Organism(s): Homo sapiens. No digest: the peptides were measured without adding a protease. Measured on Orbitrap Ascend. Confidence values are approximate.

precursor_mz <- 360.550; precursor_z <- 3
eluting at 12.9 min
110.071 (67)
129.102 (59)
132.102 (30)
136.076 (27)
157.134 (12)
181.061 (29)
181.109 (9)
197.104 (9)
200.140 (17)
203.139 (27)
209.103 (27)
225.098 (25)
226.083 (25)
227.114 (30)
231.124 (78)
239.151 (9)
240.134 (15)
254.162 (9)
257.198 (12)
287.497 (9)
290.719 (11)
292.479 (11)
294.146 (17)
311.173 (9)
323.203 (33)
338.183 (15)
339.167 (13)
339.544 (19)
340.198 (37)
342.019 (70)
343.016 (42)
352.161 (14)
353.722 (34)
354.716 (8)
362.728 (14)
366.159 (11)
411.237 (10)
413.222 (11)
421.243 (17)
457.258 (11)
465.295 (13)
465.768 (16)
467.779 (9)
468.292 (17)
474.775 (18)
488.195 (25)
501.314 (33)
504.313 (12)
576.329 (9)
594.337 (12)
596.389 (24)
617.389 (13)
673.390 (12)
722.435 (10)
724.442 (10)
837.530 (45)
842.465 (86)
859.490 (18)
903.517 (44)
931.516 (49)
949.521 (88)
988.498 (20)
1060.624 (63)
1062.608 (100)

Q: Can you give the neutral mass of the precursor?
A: 1078.628 Da, found by subtracting 1.00728 from the m/z and multiplying the difference by 3.

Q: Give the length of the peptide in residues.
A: It contains 9 residues.

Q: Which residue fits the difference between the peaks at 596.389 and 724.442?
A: Difference 128.053, in line with glutamine (Q) (residue mass 128.059).

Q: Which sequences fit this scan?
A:
1. QNLQKKHAL, near certain, 99%

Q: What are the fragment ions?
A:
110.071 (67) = imm. H
129.102 (59) = ?
132.102 (30) = y1
136.076 (27) = ?
157.134 (12) = ?
181.061 (29) = ?
181.109 (9) = ?
197.104 (9) = ?
200.140 (17) = ?
203.139 (27) = y2
209.103 (27) = ?
225.098 (25) = b2-18
226.083 (25) = b2-17
227.114 (30) = ?
231.124 (78) = ?
239.151 (9) = ?
240.134 (15) = ?
254.162 (9) = ?
257.198 (12) = ?
287.497 (9) = ?
290.719 (11) = ?
292.479 (11) = ?
294.146 (17) = ?
311.173 (9) = ?
323.203 (33) = ?
338.183 (15) = b3-18
339.167 (13) = b3-17
339.544 (19) = ?
340.198 (37) = y3
342.019 (70) = ?
343.016 (42) = ?
352.161 (14) = ?
353.722 (34) = ?
354.716 (8) = ?
362.728 (14) = y6^2+
366.159 (11) = ?
411.237 (10) = ?
413.222 (11) = ?
421.243 (17) = ?
457.258 (11) = ?
465.295 (13) = internal KKHA
465.768 (16) = b8-18^2+
467.779 (9) = y8-17^2+
468.292 (17) = y4
474.775 (18) = b8^2+
488.195 (25) = ?
501.314 (33) = ?
504.313 (12) = ?
576.329 (9) = ?
594.337 (12) = b5-18
596.389 (24) = y5
617.389 (13) = ?
673.390 (12) = ?
722.435 (10) = b6-18
724.442 (10) = y6
837.530 (45) = y7
842.465 (86) = ?
859.490 (18) = b7-18
903.517 (44) = ?
931.516 (49) = b8-17
949.521 (88) = ?
988.498 (20) = ?
1060.624 (63) = ?
1062.608 (100) = ?

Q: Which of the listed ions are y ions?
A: y1, y2, y3, y4, y5, y6 and y7.